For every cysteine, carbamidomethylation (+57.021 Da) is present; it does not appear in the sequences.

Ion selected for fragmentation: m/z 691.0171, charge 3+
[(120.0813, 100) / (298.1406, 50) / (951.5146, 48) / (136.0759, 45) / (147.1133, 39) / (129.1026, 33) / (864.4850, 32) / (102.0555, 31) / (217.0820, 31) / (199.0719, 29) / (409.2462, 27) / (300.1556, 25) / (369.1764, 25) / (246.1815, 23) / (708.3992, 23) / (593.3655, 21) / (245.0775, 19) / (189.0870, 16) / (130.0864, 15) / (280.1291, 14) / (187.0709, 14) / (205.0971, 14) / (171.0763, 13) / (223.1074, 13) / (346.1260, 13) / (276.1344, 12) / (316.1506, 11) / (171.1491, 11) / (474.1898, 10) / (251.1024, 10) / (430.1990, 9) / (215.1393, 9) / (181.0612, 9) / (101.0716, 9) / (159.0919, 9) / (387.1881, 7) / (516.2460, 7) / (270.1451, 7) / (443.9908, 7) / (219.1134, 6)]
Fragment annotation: 102.06: a1; 120.08: imm F; 129.10: y1-H2O; 130.09: y1-NH3; 136.08: imm Y; 147.11: y1; 187.07: DA internal; 189.09: a2; 199.07: b2-H2O; 205.10: FG internal; 217.08: b2; 219.11: AF internal; 245.08: DE internal; 246.18: y2; 276.13: AFG internal; 298.14: b3-H2O; 300.16: DAL internal; 316.15: b3; 346.13: TDE internal; 369.18: b4-H2O; 387.19: b4; 409.25: y3; 516.25: b5-H2O; 593.37: y5; 708.40: y6; 864.49: y8; 951.51: y9
ID: ESVAFGATDELSGVDALYVK (99%)
PTMs: none; Monoisotopic mass: 2070.0157 Da; Precursor error: +6.6 ppm; Bond coverage: 10 of 19; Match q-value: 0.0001; Measured neutral mass: 2070.029 Da; Order taken from the database: E1-S2, F5-L11, G13-V14, A16-L17

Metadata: Protease used: trypsin. Acquisition was done on Q Exactive.